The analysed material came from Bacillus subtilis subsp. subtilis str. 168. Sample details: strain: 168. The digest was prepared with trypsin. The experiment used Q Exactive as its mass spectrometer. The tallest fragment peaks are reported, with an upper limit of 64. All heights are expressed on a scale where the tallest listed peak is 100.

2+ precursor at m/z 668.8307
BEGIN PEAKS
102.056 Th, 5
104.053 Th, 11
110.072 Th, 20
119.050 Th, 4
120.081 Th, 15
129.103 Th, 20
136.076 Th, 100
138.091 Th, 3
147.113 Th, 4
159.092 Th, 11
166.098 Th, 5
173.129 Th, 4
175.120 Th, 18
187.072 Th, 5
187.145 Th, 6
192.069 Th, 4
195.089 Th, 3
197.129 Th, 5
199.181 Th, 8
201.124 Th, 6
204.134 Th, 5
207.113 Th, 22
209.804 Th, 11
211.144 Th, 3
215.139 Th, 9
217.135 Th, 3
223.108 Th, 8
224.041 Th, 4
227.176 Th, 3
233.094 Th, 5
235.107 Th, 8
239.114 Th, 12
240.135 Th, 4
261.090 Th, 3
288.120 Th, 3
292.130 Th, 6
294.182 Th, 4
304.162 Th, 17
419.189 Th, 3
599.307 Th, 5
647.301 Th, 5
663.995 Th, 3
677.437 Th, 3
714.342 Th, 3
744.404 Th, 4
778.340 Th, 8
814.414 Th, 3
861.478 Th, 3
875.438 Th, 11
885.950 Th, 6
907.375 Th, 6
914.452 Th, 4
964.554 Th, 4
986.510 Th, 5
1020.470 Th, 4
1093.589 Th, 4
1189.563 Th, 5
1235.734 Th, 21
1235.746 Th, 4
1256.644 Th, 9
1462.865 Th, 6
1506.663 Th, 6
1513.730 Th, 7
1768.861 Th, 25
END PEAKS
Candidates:
* DSSWQVIMSVGK | 90%
Formula: C58H93N15O19S | Matched intensity: 10% | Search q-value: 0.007 | From protein: NDP-glycosyltransferase YjiC (yjiC, O34539) | Organism: Bacillus subtilis | Observed mass: 1335.647 Da | Residues the ladder does not order: D1-W4, Q5-V10
Peaks accounted for: 104.053 immonium M, 129.103 y1-H2O, 147.113 y1, 159.092 immonium W, 204.134 y2, 861.478 y8